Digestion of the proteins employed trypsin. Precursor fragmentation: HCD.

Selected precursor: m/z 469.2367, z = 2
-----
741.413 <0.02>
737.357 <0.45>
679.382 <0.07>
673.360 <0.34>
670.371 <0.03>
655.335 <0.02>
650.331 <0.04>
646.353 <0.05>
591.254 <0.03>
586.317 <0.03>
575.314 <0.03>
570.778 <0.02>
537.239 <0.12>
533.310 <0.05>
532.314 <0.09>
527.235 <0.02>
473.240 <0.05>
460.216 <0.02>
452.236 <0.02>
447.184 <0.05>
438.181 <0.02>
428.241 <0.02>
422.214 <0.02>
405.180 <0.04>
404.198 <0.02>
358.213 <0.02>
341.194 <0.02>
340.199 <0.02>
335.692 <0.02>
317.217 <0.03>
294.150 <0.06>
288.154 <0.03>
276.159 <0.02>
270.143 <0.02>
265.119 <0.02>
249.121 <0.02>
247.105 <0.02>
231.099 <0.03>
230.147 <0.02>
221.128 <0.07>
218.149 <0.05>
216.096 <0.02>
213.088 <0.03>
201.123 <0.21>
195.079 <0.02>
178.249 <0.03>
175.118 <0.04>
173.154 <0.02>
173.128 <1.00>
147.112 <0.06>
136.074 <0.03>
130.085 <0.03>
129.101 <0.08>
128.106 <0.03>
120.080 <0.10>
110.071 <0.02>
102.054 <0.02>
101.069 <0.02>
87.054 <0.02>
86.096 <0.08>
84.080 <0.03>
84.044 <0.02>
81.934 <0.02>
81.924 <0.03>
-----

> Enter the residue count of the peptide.
Length: 8 residues.

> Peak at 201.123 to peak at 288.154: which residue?
Taking the difference yields 87.031, in agreement with serine (S), residue mass 87.032.

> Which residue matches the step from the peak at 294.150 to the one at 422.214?
The gap is 128.064, which matches glutamine (Q), residue mass 128.059.

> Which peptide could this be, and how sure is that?
SISLDQM[Oxidation]K
Conf.: 0.99
Close rivals: none

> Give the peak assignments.
- y1, 147.112
- y2, 294.150
- y3, 422.214
- y4, 537.239
- y6, 737.357
- b2, 201.123
- b3, 288.154
- y1-H2O, 129.101
- y1-NH3, 130.085
- y3-H2O, 404.198
- y3-NH3, 405.180
- y4-CH4SO, 473.240
- y6-CH4SO, 673.360
- b3-H2O, 270.143
- a2, 173.128
- immonium Q-NH3, 84.044
- immonium K-NH3, 84.080
- immonium L/I, 86.096

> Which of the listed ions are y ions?
y1, y2, y3, y4 and y6.

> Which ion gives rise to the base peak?
That's a2 at m/z 173.128, in other words the first 2 residues (SI), charge 1+, minus CO.